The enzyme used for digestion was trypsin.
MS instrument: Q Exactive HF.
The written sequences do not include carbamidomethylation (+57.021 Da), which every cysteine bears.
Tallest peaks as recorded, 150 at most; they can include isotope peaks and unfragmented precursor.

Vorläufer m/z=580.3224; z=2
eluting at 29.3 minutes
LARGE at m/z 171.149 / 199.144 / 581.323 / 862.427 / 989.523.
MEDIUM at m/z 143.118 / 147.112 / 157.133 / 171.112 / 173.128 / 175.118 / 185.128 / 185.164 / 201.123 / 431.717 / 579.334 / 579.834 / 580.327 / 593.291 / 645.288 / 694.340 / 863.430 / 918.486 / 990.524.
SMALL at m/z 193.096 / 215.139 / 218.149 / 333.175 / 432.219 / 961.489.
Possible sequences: {"VVVPATPYDAK": 0.99}
Mods: none | Error: +1.5 ppm | Explained intensity: 56% | Bonds covered: 7 of 10 | Measured neutral mass: 1158.630 Da | Order taken from the database: P4-A5, P7-Y8
Assigned peaks:
m/z 147.112: y1+
m/z 171.149: a2+
m/z 199.144: b2+
m/z 201.123: y2-NH3+
m/z 218.149: y2+
m/z 333.175: y3+
m/z 431.717: y8++
m/z 432.219: y8++ 13C
m/z 593.291: y5+
m/z 645.288: PATPYD internal
m/z 694.340: y6+
m/z 862.427: y8+
m/z 863.430: y8+ 13C
m/z 961.489: y9+